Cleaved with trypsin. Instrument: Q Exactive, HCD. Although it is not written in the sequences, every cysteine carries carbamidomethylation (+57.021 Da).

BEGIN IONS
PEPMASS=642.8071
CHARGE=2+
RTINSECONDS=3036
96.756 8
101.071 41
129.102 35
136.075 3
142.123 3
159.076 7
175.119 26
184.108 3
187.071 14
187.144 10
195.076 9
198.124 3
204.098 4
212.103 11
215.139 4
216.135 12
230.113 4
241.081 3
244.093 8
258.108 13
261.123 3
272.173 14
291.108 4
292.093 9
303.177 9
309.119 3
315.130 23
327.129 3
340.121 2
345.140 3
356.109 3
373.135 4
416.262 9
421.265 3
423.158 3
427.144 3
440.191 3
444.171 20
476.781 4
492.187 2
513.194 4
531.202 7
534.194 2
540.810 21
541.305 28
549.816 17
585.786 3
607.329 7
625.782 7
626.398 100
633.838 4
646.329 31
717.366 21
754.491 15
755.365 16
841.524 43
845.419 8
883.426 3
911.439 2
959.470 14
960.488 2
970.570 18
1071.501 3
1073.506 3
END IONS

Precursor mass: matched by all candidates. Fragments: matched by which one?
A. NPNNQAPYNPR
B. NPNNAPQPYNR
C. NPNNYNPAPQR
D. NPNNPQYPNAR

Result: A, NPNNQAPYNPR. b and y ions matched to peaks: 10 for A, 7 for B, 8 for C and 7 for D.

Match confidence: 0.99
Peak annotations: 175.119 [y(1)]; 272.173 [y(2)]; 646.329 [y(5)]; 717.366 [y(6)]; 845.419 [y(7)]; 959.470 [y(8)]; 1073.506 [y(9)]; 585.786 [y(10)++]; 212.103 [b(2)]; 440.191 [b(4)]; 195.076 [b(2)-NH3]; 309.119 [b(3)-NH3]; 423.158 [b(4)-NH3]; 184.108 [a(2)]; 101.071 [imm(Q)]; 136.075 [imm(Y)]
Another precursor seems to contribute: ADQESKPILQR, 2+, precursor 642.85. Ions: 187.071 [b(2)]; 303.177 [y(2)]; 315.130 [b(3)]; 416.262 [y(3)]; 444.171 [b(4)]; 531.202 [b(5)]; 626.398 [y(5)]; 754.491 [y(6)]; 841.524 [y(7)]; 970.570 [y(8)]